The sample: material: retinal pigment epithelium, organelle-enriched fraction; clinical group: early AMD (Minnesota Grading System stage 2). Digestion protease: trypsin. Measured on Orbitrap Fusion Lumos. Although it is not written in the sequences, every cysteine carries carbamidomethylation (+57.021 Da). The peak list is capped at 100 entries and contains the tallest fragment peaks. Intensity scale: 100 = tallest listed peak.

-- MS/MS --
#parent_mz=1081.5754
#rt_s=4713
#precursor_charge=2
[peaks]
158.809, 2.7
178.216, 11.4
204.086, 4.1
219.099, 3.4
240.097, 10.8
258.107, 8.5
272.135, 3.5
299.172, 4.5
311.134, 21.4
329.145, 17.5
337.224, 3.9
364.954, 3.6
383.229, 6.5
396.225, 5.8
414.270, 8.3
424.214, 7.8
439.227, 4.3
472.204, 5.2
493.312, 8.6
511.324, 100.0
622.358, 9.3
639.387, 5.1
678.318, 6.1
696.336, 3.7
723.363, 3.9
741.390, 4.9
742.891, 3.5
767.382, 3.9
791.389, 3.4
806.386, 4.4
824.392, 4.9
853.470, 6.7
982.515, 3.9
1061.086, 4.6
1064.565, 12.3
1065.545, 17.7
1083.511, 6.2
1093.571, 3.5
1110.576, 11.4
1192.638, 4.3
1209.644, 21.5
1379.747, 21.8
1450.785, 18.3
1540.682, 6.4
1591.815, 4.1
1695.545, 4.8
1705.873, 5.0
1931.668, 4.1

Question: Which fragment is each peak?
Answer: 240.097 b2-H2O | 258.107 b2 | 299.172 AIN internal | 311.134 b3-H2O | 329.145 b3 | 414.270 y4 | 424.214 b4-H2O | 472.204 VQED internal | 511.324 y5 | 622.358 y6-NH3 | 639.387 y6 | 853.470 y8 | 982.515 y9 | 1110.576 y10 | 1209.644 y11 | 1379.747 y13 | 1450.785 y14

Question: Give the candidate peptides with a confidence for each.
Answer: EQAINRAGIVQEDVQPPGLK
How sure: 0.99
Next best: none close

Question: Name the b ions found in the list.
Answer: b2 and b3.

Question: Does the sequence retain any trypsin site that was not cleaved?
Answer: 1, namely after R6.

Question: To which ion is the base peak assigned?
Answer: The peak at m/z 511.324 is the ion y5, which here means the last 5 residues (PPGLK), charge 1+.

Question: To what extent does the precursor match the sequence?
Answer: Taking 1081.5818 as the calculated m/z, the error equals -6.0 ppm.